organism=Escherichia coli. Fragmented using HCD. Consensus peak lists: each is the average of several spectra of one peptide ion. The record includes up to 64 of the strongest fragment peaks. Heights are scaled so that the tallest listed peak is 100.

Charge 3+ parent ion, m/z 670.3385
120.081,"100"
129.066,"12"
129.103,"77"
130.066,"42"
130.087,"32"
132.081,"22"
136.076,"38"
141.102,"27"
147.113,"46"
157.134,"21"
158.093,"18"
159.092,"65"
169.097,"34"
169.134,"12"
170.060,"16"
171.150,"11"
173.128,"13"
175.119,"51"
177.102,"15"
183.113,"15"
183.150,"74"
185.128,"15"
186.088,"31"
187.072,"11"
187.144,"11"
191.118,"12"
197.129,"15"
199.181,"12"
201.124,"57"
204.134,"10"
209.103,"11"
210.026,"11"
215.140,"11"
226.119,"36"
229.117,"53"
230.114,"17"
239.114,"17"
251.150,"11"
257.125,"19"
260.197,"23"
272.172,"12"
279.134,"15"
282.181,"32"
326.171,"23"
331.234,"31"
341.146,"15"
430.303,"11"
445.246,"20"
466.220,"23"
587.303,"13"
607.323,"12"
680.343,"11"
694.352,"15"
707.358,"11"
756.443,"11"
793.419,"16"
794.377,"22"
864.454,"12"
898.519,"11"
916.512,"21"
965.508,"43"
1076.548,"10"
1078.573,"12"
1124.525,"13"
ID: VEPIPQN(+0.98)GPC(+57.02)GDNSLVALK (high, 99%)
Formula: C86H141N23O30S; Bonds covered: 9 of 18; Taxon: Escherichia coli; Order not fixed by the main ion series: V1-E2, I4-G8, G11-L15
Fragment assignments:
- 129.103: y(1)-H2O
- 130.087: y(1)-NH3
- 147.113: y(1)
- 201.124: a(2)
- 229.117: b(2)
- 260.197: y(2)
- 326.171: b(3)
- 331.234: y(3)
- 341.146: PQN(+0.98) internal
- 430.303: y(4)
- 587.303: y(11) 2+
- 916.512: y(9)
- 1076.548: y(10)